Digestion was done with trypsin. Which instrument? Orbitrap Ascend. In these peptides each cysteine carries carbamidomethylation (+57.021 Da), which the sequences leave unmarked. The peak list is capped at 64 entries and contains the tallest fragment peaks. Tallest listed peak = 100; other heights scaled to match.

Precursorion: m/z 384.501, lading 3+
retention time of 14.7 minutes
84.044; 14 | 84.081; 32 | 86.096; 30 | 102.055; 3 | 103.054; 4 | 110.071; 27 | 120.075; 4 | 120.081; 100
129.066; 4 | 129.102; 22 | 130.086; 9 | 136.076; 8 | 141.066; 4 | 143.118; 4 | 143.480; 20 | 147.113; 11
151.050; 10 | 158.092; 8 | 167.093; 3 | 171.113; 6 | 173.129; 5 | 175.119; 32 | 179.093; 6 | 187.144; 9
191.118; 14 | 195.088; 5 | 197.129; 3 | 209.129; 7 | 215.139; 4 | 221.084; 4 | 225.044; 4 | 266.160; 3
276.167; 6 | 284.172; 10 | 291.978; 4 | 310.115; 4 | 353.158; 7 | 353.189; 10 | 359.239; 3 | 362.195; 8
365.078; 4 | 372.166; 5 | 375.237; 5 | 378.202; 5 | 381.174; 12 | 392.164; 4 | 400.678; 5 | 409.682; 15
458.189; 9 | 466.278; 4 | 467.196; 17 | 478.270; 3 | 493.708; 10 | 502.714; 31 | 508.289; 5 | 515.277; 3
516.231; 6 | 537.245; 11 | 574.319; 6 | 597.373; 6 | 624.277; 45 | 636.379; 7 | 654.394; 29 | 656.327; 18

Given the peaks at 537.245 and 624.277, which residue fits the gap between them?
Gap of 87.032 observed, consistent with residue mass 87.032 for serine (S).

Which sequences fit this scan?
#1 FADGHSTCTR 0.99

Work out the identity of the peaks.
175.119 -> y1, 276.167 -> y2, 537.245 -> y4, 624.277 -> y5, 381.174 -> y6++, 409.682 -> y7++, 467.196 -> y8++, 502.714 -> y9++, 158.092 -> y1-NH3, 372.166 -> y6-H2O++, 400.678 -> y7-H2O++, 458.189 -> y8-H2O++, 493.708 -> y9-H2O++, 191.118 -> a2, 167.093 -> internal GH-CO, 195.088 -> internal GH, 310.115 -> internal DGH, 110.071 -> imm. H, 120.081 -> imm. F

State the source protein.
Mitotic chromosome and X-chromosome-associated protein mix-1 (mix-1, Q09591), residues 1176 to 1185.

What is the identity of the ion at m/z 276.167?
Ion: y2. m/z: 276.167. Corresponds to the last 2 residues (TR), charge 1+.